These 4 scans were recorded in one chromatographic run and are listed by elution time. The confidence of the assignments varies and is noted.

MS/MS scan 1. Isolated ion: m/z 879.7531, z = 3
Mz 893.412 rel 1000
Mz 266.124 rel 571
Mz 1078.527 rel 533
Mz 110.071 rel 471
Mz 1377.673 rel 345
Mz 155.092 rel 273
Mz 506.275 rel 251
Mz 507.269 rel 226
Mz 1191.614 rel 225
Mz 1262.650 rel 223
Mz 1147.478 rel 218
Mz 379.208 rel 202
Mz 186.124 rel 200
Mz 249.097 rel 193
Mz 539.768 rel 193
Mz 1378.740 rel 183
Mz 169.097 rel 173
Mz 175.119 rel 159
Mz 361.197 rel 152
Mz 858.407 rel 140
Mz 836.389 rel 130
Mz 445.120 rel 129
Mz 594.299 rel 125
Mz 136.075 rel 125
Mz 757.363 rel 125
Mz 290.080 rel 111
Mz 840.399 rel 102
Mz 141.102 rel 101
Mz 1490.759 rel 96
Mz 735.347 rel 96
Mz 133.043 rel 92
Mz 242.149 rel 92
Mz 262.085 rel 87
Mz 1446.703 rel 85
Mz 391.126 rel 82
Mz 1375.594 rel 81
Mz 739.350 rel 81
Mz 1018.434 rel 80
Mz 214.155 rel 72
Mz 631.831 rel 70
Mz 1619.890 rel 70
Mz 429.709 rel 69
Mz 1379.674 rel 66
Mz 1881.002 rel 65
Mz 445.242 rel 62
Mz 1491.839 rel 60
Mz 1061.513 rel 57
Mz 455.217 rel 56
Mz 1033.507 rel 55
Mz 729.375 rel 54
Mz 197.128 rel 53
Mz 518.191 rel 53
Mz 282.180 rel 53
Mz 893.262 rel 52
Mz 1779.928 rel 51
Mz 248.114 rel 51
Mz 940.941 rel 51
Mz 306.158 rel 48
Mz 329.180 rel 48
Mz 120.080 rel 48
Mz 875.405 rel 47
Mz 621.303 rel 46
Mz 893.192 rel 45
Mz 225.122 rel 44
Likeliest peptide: HQIQSYTC[+57.0215]EIDALK[+57.0215]GTNDSLMR [0.90]
Mass error: +2.0 ppm; Backbone bonds with an ion: 19 of 21; Protein: Desmin (DES, P17661); Taxon: Homo sapiens; Stretches of unproven order: H1-Q2, S19-L20
Labelled peaks:
Mz 893.412 rel 1000 id y8
Mz 266.124 rel 571 id b2
Mz 1078.527 rel 533 id y9
Mz 110.071 rel 471 id Imm-H
Mz 1377.673 rel 345 id y12
Mz 155.092 rel 273 id none
Mz 506.275 rel 251 id y4
Mz 507.269 rel 226 id b4
Mz 1191.614 rel 225 id y10
Mz 1262.650 rel 223 id y11
Mz 1147.478 rel 218 id b9
Mz 379.208 rel 202 id b3
Mz 186.124 rel 200 id none
Mz 249.097 rel 193 id b2-NH3
Mz 539.768 rel 193 id y9^2
Mz 1378.740 rel 183 id none
Mz 169.097 rel 173 id none
Mz 175.119 rel 159 id y1
Mz 361.197 rel 152 id b3-H2O
Mz 858.407 rel 140 id b7
Mz 836.389 rel 130 id y7
Mz 445.120 rel 129 id none
Mz 594.299 rel 125 id b5
Mz 136.075 rel 125 id Imm-Y
Mz 757.363 rel 125 id b6
Mz 290.080 rel 111 id int. C[+57.0215]E
Mz 840.399 rel 102 id b7-H2O
Mz 141.102 rel 101 id none
Mz 1490.759 rel 96 id y13
Mz 735.347 rel 96 id y6
Mz 133.043 rel 92 id Imm-C(cam)
Mz 242.149 rel 92 id int. QI
Mz 262.085 rel 87 id int. TC[+57.0215]
Mz 1446.703 rel 85 id none
Mz 391.126 rel 82 id int. TC[+57.0215]E
Mz 1375.594 rel 81 id b11
Mz 739.350 rel 81 id b6-H2O
Mz 1018.434 rel 80 id b8
Mz 214.155 rel 72 id int. QI-CO
Mz 631.831 rel 70 id y11^2
Mz 1619.890 rel 70 id none
Mz 429.709 rel 69 id b7^2
Mz 1379.674 rel 66 id none
Mz 1881.002 rel 65 id none
Mz 445.242 rel 62 id none
Mz 1491.839 rel 60 id none
Mz 1061.513 rel 57 id y9-NH3
Mz 455.217 rel 56 id none
Mz 1033.507 rel 55 id none
Mz 729.375 rel 54 id a6
Mz 197.128 rel 53 id none
Mz 518.191 rel 53 id int. C[+57.0215]EID
Mz 282.180 rel 53 id none
Mz 893.262 rel 52 id none
Mz 1779.928 rel 51 id none
Mz 248.114 rel 51 id b2-H2O
Mz 940.941 rel 51 id y16^2
Mz 306.158 rel 48 id y2
Mz 329.180 rel 48 id int. IQS
Mz 120.080 rel 48 id none
Mz 875.405 rel 47 id y8-H2O
Mz 621.303 rel 46 id y5
Mz 893.192 rel 45 id none
Mz 225.122 rel 44 id none

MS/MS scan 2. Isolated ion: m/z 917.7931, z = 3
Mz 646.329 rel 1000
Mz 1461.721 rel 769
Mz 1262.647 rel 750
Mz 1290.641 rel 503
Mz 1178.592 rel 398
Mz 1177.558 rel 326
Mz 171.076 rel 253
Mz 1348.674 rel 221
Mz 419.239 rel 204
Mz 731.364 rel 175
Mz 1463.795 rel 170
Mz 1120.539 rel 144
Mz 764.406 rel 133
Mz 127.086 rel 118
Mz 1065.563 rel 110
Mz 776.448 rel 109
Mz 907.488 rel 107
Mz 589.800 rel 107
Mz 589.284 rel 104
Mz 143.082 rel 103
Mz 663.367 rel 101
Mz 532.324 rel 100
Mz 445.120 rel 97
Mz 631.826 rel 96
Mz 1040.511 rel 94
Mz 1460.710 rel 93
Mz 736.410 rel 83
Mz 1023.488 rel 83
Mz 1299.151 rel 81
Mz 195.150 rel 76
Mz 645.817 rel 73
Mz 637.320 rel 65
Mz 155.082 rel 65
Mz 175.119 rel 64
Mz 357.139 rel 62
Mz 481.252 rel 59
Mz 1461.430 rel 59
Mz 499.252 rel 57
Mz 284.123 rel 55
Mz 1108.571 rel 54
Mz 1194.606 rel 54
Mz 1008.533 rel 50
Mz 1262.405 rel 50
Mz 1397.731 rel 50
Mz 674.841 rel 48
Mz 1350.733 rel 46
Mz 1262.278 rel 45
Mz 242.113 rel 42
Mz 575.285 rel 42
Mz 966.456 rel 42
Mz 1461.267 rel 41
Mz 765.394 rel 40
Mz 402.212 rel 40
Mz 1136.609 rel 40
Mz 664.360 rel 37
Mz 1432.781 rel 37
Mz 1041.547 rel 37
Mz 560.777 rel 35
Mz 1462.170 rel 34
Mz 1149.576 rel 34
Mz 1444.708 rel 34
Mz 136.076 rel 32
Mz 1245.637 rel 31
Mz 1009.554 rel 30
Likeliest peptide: GPP[+15.9949]GRP[+15.9949]GLP[+15.9949]GADGLP[+15.9949]GP[+15.9949]P[+15.9949]GTMLMLPFR [0.70]
Labelled peaks:
Mz 646.329 rel 1000 id y11^2
Mz 1461.721 rel 769 id y13
Mz 1262.647 rel 750 id a14
Mz 1290.641 rel 503 id b14
Mz 1178.592 rel 398 id none
Mz 1177.558 rel 326 id b13
Mz 171.076 rel 253 id int. P[+15.9949]G
Mz 1348.674 rel 221 id y12
Mz 419.239 rel 204 id y3
Mz 731.364 rel 175 id y13^2
Mz 1463.795 rel 170 id none
Mz 1120.539 rel 144 id b12
Mz 764.406 rel 133 id b8
Mz 127.086 rel 118 id a2
Mz 1065.563 rel 110 id y9
Mz 776.448 rel 109 id y6
Mz 907.488 rel 107 id y7
Mz 589.800 rel 107 id none
Mz 589.284 rel 104 id b13^2
Mz 143.082 rel 103 id int. P[+15.9949]G-CO
Mz 663.367 rel 101 id y5
Mz 532.324 rel 100 id y4
Mz 445.120 rel 97 id none
Mz 631.826 rel 96 id none
Mz 1040.511 rel 94 id none
Mz 1460.710 rel 93 id b16
Mz 736.410 rel 83 id a8
Mz 1023.488 rel 83 id none
Mz 1299.151 rel 81 id y25^2
Mz 195.150 rel 76 id none
Mz 645.817 rel 73 id none
Mz 637.320 rel 65 id none
Mz 155.082 rel 65 id b2
Mz 175.119 rel 64 id y1
Mz 357.139 rel 62 id int. P[+15.9949]GAD
Mz 481.252 rel 59 id b5
Mz 1461.430 rel 59 id none
Mz 499.252 rel 57 id none
Mz 284.123 rel 55 id int. P[+15.9949]GP[+15.9949]
Mz 1108.571 rel 54 id none
Mz 1194.606 rel 54 id none
Mz 1008.533 rel 50 id y8
Mz 1262.405 rel 50 id none
Mz 1397.731 rel 50 id none
Mz 674.841 rel 48 id y12^2
Mz 1350.733 rel 46 id none
Mz 1262.278 rel 45 id none
Mz 242.113 rel 42 id int. P[+15.9949]GA
Mz 575.285 rel 42 id none
Mz 966.456 rel 42 id none
Mz 1461.267 rel 41 id none
Mz 765.394 rel 40 id none
Mz 402.212 rel 40 id y3-NH3
Mz 1136.609 rel 40 id none
Mz 664.360 rel 37 id y5 13C
Mz 1432.781 rel 37 id none
Mz 1041.547 rel 37 id none
Mz 560.777 rel 35 id b12^2
Mz 1462.170 rel 34 id none
Mz 1149.576 rel 34 id a13
Mz 1444.708 rel 34 id y13-NH3
Mz 136.076 rel 32 id none
Mz 1245.637 rel 31 id none
Mz 1009.554 rel 30 id none

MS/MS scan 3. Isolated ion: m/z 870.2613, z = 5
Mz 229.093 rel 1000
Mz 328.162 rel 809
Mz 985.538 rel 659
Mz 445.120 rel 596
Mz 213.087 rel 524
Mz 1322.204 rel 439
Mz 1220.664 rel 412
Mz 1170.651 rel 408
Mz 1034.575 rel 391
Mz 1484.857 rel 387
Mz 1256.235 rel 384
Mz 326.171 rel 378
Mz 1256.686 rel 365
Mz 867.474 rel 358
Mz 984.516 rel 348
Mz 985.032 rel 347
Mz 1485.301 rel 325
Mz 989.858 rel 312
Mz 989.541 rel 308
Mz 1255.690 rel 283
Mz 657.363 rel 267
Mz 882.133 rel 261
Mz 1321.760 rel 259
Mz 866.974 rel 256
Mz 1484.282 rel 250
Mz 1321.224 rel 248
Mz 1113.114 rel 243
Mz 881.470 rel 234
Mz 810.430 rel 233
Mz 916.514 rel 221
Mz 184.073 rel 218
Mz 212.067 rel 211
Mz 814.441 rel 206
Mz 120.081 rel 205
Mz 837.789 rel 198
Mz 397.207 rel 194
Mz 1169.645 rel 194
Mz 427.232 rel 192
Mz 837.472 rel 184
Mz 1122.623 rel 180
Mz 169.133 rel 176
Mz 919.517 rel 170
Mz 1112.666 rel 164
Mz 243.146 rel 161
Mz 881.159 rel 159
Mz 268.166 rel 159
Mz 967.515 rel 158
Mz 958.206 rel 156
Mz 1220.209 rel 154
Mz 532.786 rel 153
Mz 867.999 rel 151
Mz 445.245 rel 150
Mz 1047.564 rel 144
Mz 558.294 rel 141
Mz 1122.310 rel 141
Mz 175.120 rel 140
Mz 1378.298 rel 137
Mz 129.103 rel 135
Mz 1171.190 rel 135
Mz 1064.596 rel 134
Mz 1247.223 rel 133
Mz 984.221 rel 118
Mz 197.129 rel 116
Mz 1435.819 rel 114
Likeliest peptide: NNVVSVNKEPVAEPDIMATNGVVHVITNVLQPPANRPQER selected as M+1 [0.85]
Backbone bonds with an ion: 16 of 39; Protein: Transforming growth factor-beta-induced protein ig-h3 (TGFBI, Q15582); Taxon: Homo sapiens; Stretches of unproven order: S5-E9, P10-E13, P14-I16, A18-T19, N20-V22, T27-Q31, P33-E39
Labelled peaks:
Mz 229.093 rel 1000 id b2
Mz 328.162 rel 809 id b3
Mz 985.538 rel 659 id y17^2 13C
Mz 445.120 rel 596 id none
Mz 213.087 rel 524 id none
Mz 1322.204 rel 439 id none
Mz 1220.664 rel 412 id none
Mz 1170.651 rel 408 id none
Mz 1034.575 rel 391 id y18^2
Mz 1484.857 rel 387 id none
Mz 1256.235 rel 384 id none
Mz 326.171 rel 378 id int. EPV
Mz 1256.686 rel 365 id none
Mz 867.474 rel 358 id y15^2 13C
Mz 984.516 rel 348 id b9
Mz 985.032 rel 347 id y17^2
Mz 1485.301 rel 325 id none
Mz 989.858 rel 312 id none
Mz 989.541 rel 308 id y27^3
Mz 1255.690 rel 283 id y23^2
Mz 657.363 rel 267 id none
Mz 882.133 rel 261 id none
Mz 1321.760 rel 259 id none
Mz 866.974 rel 256 id y15^2
Mz 1484.282 rel 250 id none
Mz 1321.224 rel 248 id y24^2
Mz 1113.114 rel 243 id none
Mz 881.470 rel 234 id none
Mz 810.430 rel 233 id y14^2
Mz 916.514 rel 221 id y16^2
Mz 184.073 rel 218 id none
Mz 212.067 rel 211 id b2-NH3
Mz 814.441 rel 206 id none
Mz 120.081 rel 205 id none
Mz 837.789 rel 198 id none
Mz 397.207 rel 194 id int. EPVA
Mz 1169.645 rel 194 id y21^2
Mz 427.232 rel 192 id b4
Mz 837.472 rel 184 id y23^3
Mz 1122.623 rel 180 id none
Mz 169.133 rel 176 id none
Mz 919.517 rel 170 id none
Mz 1112.666 rel 164 id none
Mz 243.146 rel 161 id none
Mz 881.159 rel 159 id y24^3
Mz 268.166 rel 159 id int. PVA
Mz 967.515 rel 158 id y8
Mz 958.206 rel 156 id none
Mz 1220.209 rel 154 id none
Mz 532.786 rel 153 id y9^2
Mz 867.999 rel 151 id none
Mz 445.245 rel 150 id none
Mz 1047.564 rel 144 id y9-NH3
Mz 558.294 rel 141 id none
Mz 1122.310 rel 141 id none
Mz 175.120 rel 140 id y1
Mz 1378.298 rel 137 id none
Mz 129.103 rel 135 id none
Mz 1171.190 rel 135 id none
Mz 1064.596 rel 134 id none
Mz 1247.223 rel 133 id none
Mz 984.221 rel 118 id none
Mz 197.129 rel 116 id none
Mz 1435.819 rel 114 id none

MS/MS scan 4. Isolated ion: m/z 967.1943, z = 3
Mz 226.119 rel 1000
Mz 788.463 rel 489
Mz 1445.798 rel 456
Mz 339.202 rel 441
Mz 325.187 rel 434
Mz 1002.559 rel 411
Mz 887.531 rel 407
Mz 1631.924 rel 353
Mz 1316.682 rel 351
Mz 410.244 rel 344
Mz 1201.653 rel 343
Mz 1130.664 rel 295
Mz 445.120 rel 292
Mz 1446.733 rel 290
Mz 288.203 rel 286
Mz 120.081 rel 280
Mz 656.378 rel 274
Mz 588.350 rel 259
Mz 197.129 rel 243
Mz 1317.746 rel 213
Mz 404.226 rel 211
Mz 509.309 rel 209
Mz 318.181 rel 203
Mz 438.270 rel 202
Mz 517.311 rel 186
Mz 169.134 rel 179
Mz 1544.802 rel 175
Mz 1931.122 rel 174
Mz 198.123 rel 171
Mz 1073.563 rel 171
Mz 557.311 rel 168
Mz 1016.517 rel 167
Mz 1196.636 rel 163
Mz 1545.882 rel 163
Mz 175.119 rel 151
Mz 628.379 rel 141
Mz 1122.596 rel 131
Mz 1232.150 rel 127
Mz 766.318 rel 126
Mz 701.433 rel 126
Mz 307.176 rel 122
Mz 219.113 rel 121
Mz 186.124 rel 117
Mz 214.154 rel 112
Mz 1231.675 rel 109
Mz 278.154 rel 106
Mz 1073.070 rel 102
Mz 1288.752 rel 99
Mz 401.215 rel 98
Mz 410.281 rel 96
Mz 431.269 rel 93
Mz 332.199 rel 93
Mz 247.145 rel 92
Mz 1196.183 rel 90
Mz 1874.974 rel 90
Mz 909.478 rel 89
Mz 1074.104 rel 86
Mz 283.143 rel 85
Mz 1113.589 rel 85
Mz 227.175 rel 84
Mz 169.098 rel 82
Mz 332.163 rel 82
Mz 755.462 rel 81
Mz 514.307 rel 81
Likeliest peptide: VPQIAFVITGGK[+57.0215]SVEDAQDVSLALTQR [0.70]
Labelled peaks:
Mz 226.119 rel 1000 id int. PQ
Mz 788.463 rel 489 id y7
Mz 1445.798 rel 456 id none
Mz 339.202 rel 441 id int. PQI
Mz 325.187 rel 434 id b3
Mz 1002.559 rel 411 id y9
Mz 887.531 rel 407 id y8
Mz 1631.924 rel 353 id none
Mz 1316.682 rel 351 id y12
Mz 410.244 rel 344 id int. PQIA
Mz 1201.653 rel 343 id y11
Mz 1130.664 rel 295 id none
Mz 445.120 rel 292 id none
Mz 1446.733 rel 290 id none
Mz 288.203 rel 286 id none
Mz 120.081 rel 280 id Imm-F
Mz 656.378 rel 274 id b6
Mz 588.350 rel 259 id y5
Mz 197.129 rel 243 id b2
Mz 1317.746 rel 213 id none
Mz 404.226 rel 211 id y3
Mz 509.309 rel 209 id b5
Mz 318.181 rel 203 id int. AFV
Mz 438.270 rel 202 id b4
Mz 517.311 rel 186 id y4
Mz 169.134 rel 179 id a2
Mz 1544.802 rel 175 id y14
Mz 1931.122 rel 174 id none
Mz 198.123 rel 171 id int. PQ-CO
Mz 1073.563 rel 171 id y20^2 13C
Mz 557.311 rel 168 id int. PQIAF
Mz 1016.517 rel 167 id y19^2
Mz 1196.636 rel 163 id none
Mz 1545.882 rel 163 id none
Mz 175.119 rel 151 id y1
Mz 628.379 rel 141 id a6
Mz 1122.596 rel 131 id y21^2
Mz 1232.150 rel 127 id none
Mz 766.318 rel 126 id none
Mz 701.433 rel 126 id y6
Mz 307.176 rel 122 id b3-H2O
Mz 219.113 rel 121 id int. AF
Mz 186.124 rel 117 id none
Mz 214.154 rel 112 id none
Mz 1231.675 rel 109 id none
Mz 278.154 rel 106 id none
Mz 1073.070 rel 102 id y20^2
Mz 1288.752 rel 99 id none
Mz 401.215 rel 98 id int. TGGK[+57.0215]
Mz 410.281 rel 96 id a4
Mz 431.269 rel 93 id int. IAFV
Mz 332.199 rel 93 id int. IAF
Mz 247.145 rel 92 id int. FV
Mz 1196.183 rel 90 id none
Mz 1874.974 rel 90 id none
Mz 909.478 rel 89 id none
Mz 1074.104 rel 86 id none
Mz 283.143 rel 85 id none
Mz 1113.589 rel 85 id y10-NH3
Mz 227.175 rel 84 id none
Mz 169.098 rel 82 id none
Mz 332.163 rel 82 id none
Mz 755.462 rel 81 id none
Mz 514.307 rel 81 id none

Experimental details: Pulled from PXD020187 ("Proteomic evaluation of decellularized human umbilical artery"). The sample analysed here came from Homo sapiens. Tissue solubilised in urea/thiourea/CHAPS buffer, filter-aided reduction, alkylation and trypsin digestion; nanoLC C18 (50 cm) 240 min gradient on Orbitrap Elite, positive ESI, top-10 HCD, label-free. The sample: material: umbilical artery; treatment: decellularized (CHAPS then SDS detergent). Proteolytic enzyme: trypsin. These are HCD spectra.